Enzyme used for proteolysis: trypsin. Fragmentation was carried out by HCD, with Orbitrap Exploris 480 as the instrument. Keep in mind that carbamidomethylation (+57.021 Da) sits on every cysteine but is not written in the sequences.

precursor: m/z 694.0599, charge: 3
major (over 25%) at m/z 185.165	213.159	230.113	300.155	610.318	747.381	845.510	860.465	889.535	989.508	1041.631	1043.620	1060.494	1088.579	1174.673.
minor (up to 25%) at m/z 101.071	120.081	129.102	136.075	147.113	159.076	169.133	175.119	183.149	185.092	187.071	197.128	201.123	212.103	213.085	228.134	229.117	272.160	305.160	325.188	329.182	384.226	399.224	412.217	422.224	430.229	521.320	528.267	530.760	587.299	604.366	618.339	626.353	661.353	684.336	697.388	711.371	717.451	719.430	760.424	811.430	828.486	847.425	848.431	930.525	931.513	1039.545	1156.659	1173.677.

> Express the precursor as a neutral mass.
The calculation (m/z − 1.00728) × 3 returns 2079.158 Da.

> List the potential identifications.
TGAVTPVANLDPVQLSGTIVK
Confidence: firm

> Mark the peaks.
y10 1041.631
y8 845.510
b3 230.113
internal-PVANLD 610.318
y7 717.451
y10 2+ 521.320
y6 604.366
y11 1156.659
internal-PVQ 325.188
y1 147.113
b2 159.076
y1-H2O 129.102
b5 430.229
b11 1039.545
internal-GAV 228.134
b9 811.430
b5-H2O 412.217
y8-NH3 828.486
b4 329.182
b7 626.353
b3-H2O 212.103
Imm-Q 101.071
b8 697.388
internal-AVT 272.160
Probable second peptide in the scan: DALVEIECIAVR [z=2] - y1 175.119, b2 187.071, b3 300.155, b4 399.224, b5 528.267, y5 618.339, y6 747.381, y7 860.465, y8 989.508, y9 1088.579